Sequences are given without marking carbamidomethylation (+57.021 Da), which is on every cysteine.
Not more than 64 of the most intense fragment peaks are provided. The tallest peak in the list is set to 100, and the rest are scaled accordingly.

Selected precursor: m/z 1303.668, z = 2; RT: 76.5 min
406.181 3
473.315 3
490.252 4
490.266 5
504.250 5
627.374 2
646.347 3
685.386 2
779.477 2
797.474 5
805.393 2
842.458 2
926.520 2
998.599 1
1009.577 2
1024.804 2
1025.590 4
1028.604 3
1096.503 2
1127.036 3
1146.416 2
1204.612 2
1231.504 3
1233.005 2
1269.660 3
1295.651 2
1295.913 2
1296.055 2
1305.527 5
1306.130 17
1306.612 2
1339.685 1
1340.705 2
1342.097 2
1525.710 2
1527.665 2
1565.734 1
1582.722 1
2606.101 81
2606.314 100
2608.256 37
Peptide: TPSTIALLEVGEQAQQMYGVQSQK
Chance of being right: 0.90
Not ruled out: n/a
PTMs: none; Chemical formula: C112H184N30O39S; Intensity explained: 38%; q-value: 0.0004; Protein's organism: Flavobacterium johnsoniae; Measured neutral mass: 2605.321 Da
Peak labels: 2606.314 precursor; 797.474 b8; 490.266 y4; 1025.590 b10; 646.347 y6; 926.520 b9; 779.477 b8-H2O; 1204.612 y22++; 1339.685 b13

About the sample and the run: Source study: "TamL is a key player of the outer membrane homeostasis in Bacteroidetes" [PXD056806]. organism=Flavobacterium johnsoniae. The sample: medium: CYE medium. Proteolysis was carried out with trypsin. Mass spectrometer: timsTOF Pro.